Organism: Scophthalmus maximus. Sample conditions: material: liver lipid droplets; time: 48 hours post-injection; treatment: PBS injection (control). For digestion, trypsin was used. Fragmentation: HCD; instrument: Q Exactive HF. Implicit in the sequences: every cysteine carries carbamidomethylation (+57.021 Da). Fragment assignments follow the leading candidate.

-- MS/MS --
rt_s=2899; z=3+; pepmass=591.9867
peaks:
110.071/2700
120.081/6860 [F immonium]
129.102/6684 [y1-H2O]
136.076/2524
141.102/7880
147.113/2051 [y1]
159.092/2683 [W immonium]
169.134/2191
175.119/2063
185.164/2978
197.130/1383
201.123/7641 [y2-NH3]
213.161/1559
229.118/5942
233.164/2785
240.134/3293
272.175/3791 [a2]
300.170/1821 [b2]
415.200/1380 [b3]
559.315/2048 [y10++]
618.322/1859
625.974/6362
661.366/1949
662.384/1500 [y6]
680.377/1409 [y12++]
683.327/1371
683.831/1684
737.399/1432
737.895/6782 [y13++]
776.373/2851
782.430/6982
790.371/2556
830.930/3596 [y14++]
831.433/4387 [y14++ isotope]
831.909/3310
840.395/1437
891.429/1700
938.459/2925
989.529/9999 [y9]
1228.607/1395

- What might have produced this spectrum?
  {"IWDLEKPETPVFTAK": "very high, 99%"}